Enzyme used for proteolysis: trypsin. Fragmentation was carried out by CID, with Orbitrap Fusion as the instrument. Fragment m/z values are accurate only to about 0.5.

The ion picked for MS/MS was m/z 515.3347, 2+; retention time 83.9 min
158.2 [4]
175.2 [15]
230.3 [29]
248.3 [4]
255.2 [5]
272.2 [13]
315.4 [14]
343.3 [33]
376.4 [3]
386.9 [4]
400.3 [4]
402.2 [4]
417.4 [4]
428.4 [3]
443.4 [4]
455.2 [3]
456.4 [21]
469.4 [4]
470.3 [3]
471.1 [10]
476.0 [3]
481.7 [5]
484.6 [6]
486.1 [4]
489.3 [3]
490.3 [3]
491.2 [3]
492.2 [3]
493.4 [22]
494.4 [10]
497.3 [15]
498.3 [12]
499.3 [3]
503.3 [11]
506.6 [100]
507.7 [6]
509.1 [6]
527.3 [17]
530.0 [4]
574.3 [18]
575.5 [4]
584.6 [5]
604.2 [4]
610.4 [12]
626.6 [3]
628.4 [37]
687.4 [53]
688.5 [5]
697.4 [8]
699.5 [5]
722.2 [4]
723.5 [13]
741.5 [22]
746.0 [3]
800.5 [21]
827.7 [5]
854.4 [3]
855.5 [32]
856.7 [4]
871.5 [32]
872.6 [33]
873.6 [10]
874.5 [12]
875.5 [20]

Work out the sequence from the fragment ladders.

Precursor neutral mass is 1028.655 Da (m/z 515.3347, charge state 2+).

y series, reading in from the C-terminus, initial value water plus a proton (19.018):
y1 175.2: +156.2 = R
y3 402.2: +227.0 = possibly A + R, or L/I + N, or Q + V
y4 503.3: +101.1 = T
y5 574.3: +71.0 = A
y6 687.4: +113.1 = L/I
MH+ minus the last y ion: 342.3 = L/I with the terminal +229.16

b ladder from the N-terminus, baseline proton = 1.007:
b1 343.3: +342.3 = L/I with the terminal +229.16
b2 456.4: +113.1 = L/I
b3 527.3: +70.9 = A
b4 628.4: +101.1 = T
b5 741.5: +113.1 = L/I
b6 855.5: +114.0 = N
End of the b ladder to MH+ - H2O: 156.2 = R

The matched peptide reads (tmt)-LLATINR and has a calculated mass of 1028.655 Da. The steps do not tell L from I, so the letters chosen there are not shown by the ladders.

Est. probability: 99%
Assigned peaks: 175.2 y1 +R, 402.2 y3 +IN, 503.3 y4 +T, 574.3 y5 +A, 687.4 y6 +L, 343.3 b1 +(tmt)-L, 456.4 b2 +L, 527.3 b3 +A, 628.4 b4 +T, 741.5 b5 +I, 855.5 b6 +N, 610.4 b4-H2O, 723.5 b5-H2O, 315.4 a1, 428.4 a2, 506.6 parent-H2O^2, 688.5 y6 13C